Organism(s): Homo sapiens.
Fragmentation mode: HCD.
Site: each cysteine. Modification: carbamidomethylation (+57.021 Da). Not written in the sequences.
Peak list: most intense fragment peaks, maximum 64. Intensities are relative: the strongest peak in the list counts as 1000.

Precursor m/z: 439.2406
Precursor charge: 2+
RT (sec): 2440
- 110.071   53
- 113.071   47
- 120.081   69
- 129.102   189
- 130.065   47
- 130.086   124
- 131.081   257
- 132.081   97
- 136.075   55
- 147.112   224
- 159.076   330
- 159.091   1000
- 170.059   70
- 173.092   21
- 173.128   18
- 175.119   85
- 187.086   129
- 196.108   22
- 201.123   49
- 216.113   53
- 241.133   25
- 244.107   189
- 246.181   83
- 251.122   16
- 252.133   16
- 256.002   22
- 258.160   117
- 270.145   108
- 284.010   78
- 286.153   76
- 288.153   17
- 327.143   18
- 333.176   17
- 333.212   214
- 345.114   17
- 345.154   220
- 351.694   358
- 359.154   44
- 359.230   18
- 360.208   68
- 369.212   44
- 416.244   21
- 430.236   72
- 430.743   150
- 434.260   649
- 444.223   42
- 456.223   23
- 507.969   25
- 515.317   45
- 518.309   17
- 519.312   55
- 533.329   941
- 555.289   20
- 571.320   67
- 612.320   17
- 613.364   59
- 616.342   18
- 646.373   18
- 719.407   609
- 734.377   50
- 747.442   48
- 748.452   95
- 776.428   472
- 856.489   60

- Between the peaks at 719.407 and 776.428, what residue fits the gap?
  The match is glycine (G): gap 57.021, residue mass 57.021.

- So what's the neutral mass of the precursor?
  Multiplying (m/z − 1.00728) by 2 gives a neutral mass of 876.467 Da.

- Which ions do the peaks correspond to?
  129.102 = y1-H2O, 130.086 = y1-NH3, 131.081 = a2, 147.112 = y1, 159.076 = b2, 159.091 = W immonium, 173.128 = int(VT-CO), 201.123 = int(VT), 216.113 = int(GW-CO), 244.107 = int(GW), 246.181 = y2, 258.160 = y5-H2O^2, 270.145 = int(VTS-H2O), 286.153 = int(WV), 288.153 = int(VTS), 327.143 = b3-H2O, 333.212 = y3, 345.154 = b3, 351.694 = y6-NH3^2, 360.208 = y6^2, 430.236 = p-H2O^2, 434.260 = y4, 444.223 = b4, 515.317 = y5-H2O, 533.329 = y5, 719.407 = y6, 776.428 = y7

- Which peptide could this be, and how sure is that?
  TGWVTSVK
Probability: 0.99

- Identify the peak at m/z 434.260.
  The peak at m/z 434.260 is the ion y4, which here means the last 4 residues (TSVK), charge 1+.

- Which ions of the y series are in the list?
  y1, y2, y3, y4, y5, y6 and y7.